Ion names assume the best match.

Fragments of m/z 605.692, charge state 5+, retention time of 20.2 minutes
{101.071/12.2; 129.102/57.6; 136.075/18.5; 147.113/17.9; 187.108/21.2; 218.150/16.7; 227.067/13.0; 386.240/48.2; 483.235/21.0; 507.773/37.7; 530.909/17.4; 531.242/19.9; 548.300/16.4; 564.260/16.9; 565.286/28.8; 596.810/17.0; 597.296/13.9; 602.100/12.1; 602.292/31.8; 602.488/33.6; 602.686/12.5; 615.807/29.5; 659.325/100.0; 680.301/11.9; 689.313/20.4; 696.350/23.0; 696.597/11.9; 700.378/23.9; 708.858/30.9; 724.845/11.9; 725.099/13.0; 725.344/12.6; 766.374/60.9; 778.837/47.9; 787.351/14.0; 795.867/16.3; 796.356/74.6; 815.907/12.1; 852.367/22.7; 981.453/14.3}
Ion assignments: {"147.113": "y1 +K", "218.150": "y2 +A", "386.240": "y4 +PA", "700.378": "y6 +WQ", "507.773": "y9++ +GEK", "565.286": "y10++ +D", "615.807": "y11++ +T", "659.325": "y12++ +S", "708.858": "y13++ +V", "766.374": "y14++ +D", "815.907": "y15++ +V", "129.102": "y1-H2O", "227.067": "b2-NH3", "564.260": "b11-NH3++", "795.867": "b15-H2O++", "796.356": "b15-NH3++", "101.071": "a1", "602.292": "p-NH3^5", "187.108": "int. SV", "483.235": "int. WQPA", "136.075": "imm Y", "602.488": "p-NH3^5 13C", "602.686": "p-NH3^5 13C2"}
Likeliest peptide: QDGSSNGRVKDYSVDVSTDGEKWQPAAK
Conf.: 90%
Theoretical neutral mass: 3023.4221 Da | Share of listed intensity explained: 71% | Backbone bonds with an ion: 11 of 27 | Species: Akkermansia muciniphila | Measured neutral mass: 3023.424 Da | Order not shown by the fragments: Q1-S13, G20-K22, W23-Q24, P25-A26

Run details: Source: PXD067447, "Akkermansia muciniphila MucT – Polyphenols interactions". Organism(s): Akkermansia muciniphila ATCC BAA-835. The sample: strain: MucT (ATCC BAA-835); material: cells; medium: basal medium; treatment: vehicle control; time: 12 h. Digestion of the proteins employed trypsin. Run on Orbitrap Exploris 480, fragmented with HCD.